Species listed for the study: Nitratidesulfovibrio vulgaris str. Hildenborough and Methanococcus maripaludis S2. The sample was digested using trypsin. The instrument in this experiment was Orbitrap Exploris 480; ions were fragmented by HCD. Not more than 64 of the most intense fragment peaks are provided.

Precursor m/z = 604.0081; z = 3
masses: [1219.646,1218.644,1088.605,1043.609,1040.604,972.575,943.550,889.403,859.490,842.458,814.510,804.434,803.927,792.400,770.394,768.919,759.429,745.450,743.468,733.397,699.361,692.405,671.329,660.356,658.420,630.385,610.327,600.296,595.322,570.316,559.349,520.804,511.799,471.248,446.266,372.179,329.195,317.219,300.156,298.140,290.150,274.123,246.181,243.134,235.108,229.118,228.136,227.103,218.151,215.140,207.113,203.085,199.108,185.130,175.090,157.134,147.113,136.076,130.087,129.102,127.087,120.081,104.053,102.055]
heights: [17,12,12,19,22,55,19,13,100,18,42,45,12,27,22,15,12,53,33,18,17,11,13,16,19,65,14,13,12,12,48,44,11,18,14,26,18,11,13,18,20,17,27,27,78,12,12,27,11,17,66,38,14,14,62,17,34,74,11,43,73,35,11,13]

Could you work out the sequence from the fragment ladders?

Taking the precursor at m/z 604.0081 with its charge of 3+, we get a neutral mass of 1809.002 Da.

y-ion ladder, read starting at the C-terminus, from H2O plus a proton (19.018):
y1 147.113: +128.095 = K
y2 218.151: +71.038 = A
y3 317.219: +99.068 = V
y4 446.266: +129.047 = E
y5 559.349: +113.083 = L/I
y6 630.385: +71.036 = A
y7 743.468: +113.083 = L/I
y8 814.510: +71.042 = A
y9 943.550: +129.040 = E
y10 1040.604: +97.054 = P
Last y -> MH+ (whole peptide): 769.41 = residues left unassigned

From the N-terminus, the b series, with one proton (1.007) as its origin:
b2 243.134: +242.127 = tentatively E + L/I, or K + N, order unknown
b3 372.179: +129.045 = E
b4 471.248: +99.069 = V
b5 570.316: +99.068 = V
b6 699.361: +129.045 = E
b7 770.394: +71.033 = A

Putting the steps together: (242.127 Da)EVVEAPEALALEVAK. This is not a full sequence. I and L are not distinguished.

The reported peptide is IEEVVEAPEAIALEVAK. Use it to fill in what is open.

The gap of 242.127 is IE, calculated 242.127.
Whole peptide: calculated 1808.977 Da, measured 1809.002.

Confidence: 0.90
Marked peaks: 102.055 -> imm(E) | 129.102 -> y1-H2O | 130.087 -> y1-NH3 | 147.113 -> y1 | 215.140 -> a2 | 218.151 -> y2 | 243.134 -> b2 | 298.140 -> int(EAP) | 300.156 -> int(VEA) | 317.219 -> y3 | 372.179 -> b3 | 446.266 -> y4 | 471.248 -> b4 | 511.799 -> y10-H2O++ | 520.804 -> y10++ | 559.349 -> y5 | 570.316 -> b5 | 630.385 -> y6 | 699.361 -> b6 | 743.468 -> y7 | 770.394 -> b7 | 814.510 -> y8 | 943.550 -> y9 | 1040.604 -> y10
Likely interfering peptide: AMAAFVMAEKVADIDVK (3+), giving 203.085 -> b2 | 246.181 -> y2 | 274.123 -> b3 | 660.356 -> y6 | 759.429 -> y7 | 1218.644 -> y11